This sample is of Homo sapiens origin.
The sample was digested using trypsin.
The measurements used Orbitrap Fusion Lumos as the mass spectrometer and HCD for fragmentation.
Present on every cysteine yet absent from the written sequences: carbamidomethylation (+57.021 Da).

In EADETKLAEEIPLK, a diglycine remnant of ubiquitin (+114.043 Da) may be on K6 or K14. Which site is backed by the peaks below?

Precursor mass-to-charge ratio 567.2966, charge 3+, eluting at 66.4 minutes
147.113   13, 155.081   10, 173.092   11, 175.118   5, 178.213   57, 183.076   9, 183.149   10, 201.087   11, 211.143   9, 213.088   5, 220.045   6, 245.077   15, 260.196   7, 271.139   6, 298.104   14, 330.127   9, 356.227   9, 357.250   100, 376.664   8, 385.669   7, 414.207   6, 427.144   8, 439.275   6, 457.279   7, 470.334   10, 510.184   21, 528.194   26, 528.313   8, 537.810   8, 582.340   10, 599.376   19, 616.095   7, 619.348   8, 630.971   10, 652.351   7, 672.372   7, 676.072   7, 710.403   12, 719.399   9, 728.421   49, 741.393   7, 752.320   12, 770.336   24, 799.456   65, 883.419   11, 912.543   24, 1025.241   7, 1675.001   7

Evidence: y3 at 357.250, y6 at 728.421 and y7 at 799.456. Fits K6. Does not fit K14. K6 carries the modification: EADETK[GG]LAEEIPLK.

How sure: secure, 99%
Peak identities:
m/z 147.113: y1
m/z 173.092: a2
m/z 183.076: b2-H2O
m/z 183.149: int(IP-CO)
m/z 201.087: b2
m/z 211.143: int(IP)
m/z 245.077: int(DE)
m/z 260.196: y2
m/z 298.104: b3-H2O
m/z 330.127: int(AEE)
m/z 356.227: int(K[GG]L)
m/z 357.250: y3
m/z 385.669: b6-H2O²⁺
m/z 427.144: b4-H2O
m/z 457.279: int(TK[GG]L)
m/z 470.334: y4
m/z 528.194: b5-H2O
m/z 528.313: int(TK[GG]LA)
m/z 599.376: y5
m/z 710.403: y6-H2O
m/z 728.421: y6
m/z 741.393: y12-H2O²⁺
m/z 770.336: b6-H2O
m/z 799.456: y7
m/z 883.419: b7-H2O
m/z 912.543: y8